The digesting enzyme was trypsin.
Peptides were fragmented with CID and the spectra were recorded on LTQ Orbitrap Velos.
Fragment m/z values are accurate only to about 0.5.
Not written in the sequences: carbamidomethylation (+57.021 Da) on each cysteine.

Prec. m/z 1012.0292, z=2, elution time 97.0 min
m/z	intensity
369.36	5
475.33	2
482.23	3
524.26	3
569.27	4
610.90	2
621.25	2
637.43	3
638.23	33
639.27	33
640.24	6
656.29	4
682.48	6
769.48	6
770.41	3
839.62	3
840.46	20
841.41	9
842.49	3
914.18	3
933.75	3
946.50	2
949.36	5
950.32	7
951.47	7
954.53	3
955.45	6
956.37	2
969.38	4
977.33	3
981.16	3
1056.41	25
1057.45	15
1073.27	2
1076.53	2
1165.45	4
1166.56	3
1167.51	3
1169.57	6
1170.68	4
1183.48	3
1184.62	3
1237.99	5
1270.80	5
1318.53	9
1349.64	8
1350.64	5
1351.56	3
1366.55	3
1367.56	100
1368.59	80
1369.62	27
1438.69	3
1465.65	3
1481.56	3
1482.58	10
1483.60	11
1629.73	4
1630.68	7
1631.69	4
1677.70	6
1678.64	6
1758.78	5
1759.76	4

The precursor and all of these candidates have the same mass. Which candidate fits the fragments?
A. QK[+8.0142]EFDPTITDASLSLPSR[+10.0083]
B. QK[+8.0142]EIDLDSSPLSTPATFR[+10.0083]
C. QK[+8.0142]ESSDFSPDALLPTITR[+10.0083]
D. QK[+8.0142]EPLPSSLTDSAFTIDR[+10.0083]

The peptide is QK[+8.0142]EFDPTITDASLSLPSR[+10.0083] (A). For the b and y ions, the match counts are 16 for A, 2 for B, 2 for C and 2 for D.

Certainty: 0.99
Fragment assignments: y4 (482.23) | b4-17 (524.26) | y5 (569.27) | b5-18 (638.23) | b5 (656.29) | y6 (682.48) | y7 (769.48) | y7 isotope (770.41) | y8 (840.46) | y8 isotope (841.41) | b8-18 (949.36) | b8-17 (950.32) | y9 (955.45) | y9 isotope (956.37) | y10 (1056.41) | y10 isotope (1057.45) | b10-18 (1165.45) | y11 (1169.57) | y11 isotope (1170.68) | b10 (1183.48) | y12 (1270.80) | y13-18 (1349.64) | y13 (1367.56) | y13 isotope (1368.59) | y14-17 (1465.65) | y14 (1482.58) | y14 isotope (1483.60) | y15 (1629.73) | y16 (1758.78) | y16 isotope (1759.76)